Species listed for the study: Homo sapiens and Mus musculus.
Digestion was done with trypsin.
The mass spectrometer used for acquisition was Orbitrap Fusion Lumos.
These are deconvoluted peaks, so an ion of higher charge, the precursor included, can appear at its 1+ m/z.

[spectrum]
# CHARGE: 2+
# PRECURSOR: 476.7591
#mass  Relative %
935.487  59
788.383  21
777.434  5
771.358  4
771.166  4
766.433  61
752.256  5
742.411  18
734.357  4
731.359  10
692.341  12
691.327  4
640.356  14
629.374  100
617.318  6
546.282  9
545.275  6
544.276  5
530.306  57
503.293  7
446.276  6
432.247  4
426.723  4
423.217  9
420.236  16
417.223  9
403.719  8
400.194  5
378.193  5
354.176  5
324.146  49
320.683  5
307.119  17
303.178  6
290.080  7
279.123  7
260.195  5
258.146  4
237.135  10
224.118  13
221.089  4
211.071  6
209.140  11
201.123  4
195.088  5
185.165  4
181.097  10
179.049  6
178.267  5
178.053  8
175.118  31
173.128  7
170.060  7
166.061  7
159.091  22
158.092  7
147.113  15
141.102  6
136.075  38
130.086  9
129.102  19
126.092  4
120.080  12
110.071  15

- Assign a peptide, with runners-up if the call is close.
  WHVINQR (confident)

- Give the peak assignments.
  110.071: immonium H, 158.092: y1-NH3, 159.091: immonium W, 175.118: y1, 209.140: internal-HV-CO, 237.135: internal-HV, 303.178: y2, 324.146: b2, 400.194: y3-NH3, 417.223: y3, 423.217: b3, 530.306: y4, 629.374: y5, 766.433: y6

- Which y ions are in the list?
  y1, y2, y3, y4, y5 and y6.